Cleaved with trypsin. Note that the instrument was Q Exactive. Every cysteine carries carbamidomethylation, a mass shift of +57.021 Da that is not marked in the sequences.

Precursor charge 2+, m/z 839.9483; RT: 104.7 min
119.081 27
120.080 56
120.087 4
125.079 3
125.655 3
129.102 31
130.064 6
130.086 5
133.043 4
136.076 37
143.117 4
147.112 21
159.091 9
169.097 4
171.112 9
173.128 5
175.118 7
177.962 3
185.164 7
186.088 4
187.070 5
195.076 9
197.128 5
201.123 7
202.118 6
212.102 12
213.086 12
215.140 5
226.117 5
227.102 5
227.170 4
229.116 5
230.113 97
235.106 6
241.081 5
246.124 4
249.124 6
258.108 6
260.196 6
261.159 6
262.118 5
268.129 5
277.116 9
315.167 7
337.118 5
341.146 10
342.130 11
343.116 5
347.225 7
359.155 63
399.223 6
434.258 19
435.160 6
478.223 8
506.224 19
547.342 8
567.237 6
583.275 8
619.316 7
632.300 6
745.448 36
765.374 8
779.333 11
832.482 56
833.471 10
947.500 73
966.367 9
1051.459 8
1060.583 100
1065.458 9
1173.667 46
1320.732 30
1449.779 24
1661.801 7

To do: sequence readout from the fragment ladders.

In neutral form, the 2+ precursor at m/z 839.9483 has a mass of 1677.882 Da.

y ions in order from the C-terminus, measured from water plus a proton (19.018):
y1 147.112: +128.094 = K
y2 260.196: +113.084 = L/I
y3 347.225: +87.029 = S
y4 434.258: +87.033 = S
y5 547.342: +113.084 = L/I
y7 745.448: +198.106 = a gap that could be P + T
y8 832.482: +87.034 = S
y9 947.500: +115.018 = D
y10 1060.583: +113.083 = L/I
y11 1173.667: +113.084 = L/I
y12 1320.732: +147.065 = F
y13 1449.779: +129.047 = E
The last y ion falls 229.11 short of MH+, which corresponds to a gap that could be Q + T

Starting from a proton (1.007), the b series reads from the N-terminus:
b2 230.113: +229.106 = a gap that could be Q + T
b3 359.155: +129.042 = E
b4 506.224: +147.069 = F

These singly charged ions give only part of the sequence: <229.106>EFLLDS<198.106>LSSLK. Mass does not tell L from I, so L stands for either.

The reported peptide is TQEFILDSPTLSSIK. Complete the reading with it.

The gap of 229.106 is TQ, calculated 229.106.
The gap of 198.106 is PT, calculated 198.100.
Calculated mass 1677.883 Da; observed 1677.882 Da.

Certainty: 99%
Peak identities: 120.080 = imm F, 129.102 = y1-H2O, 130.086 = y1-NH3, 147.112 = y1, 173.128 = int. LS-CO, 197.128 = int. TL-H2O, 201.123 = int. LS, 202.118 = a2, 212.102 = b2-H2O, 213.086 = b2-NH3, 215.140 = int. TL, 229.116 = int. LD, 230.113 = b2, 249.124 = int. EF-CO, 258.108 = int. QE, 260.196 = y2, 261.159 = int. FI, 277.116 = int. EF, 341.146 = b3-H2O, 342.130 = b3-NH3, 347.225 = y3, 359.155 = b3, 399.223 = int. SPTL, 434.258 = y4, 506.224 = b4, 547.342 = y5, 745.448 = y7, 832.482 = y8, 947.500 = y9, 1060.583 = y10, 1173.667 = y11, 1320.732 = y12, 1449.779 = y13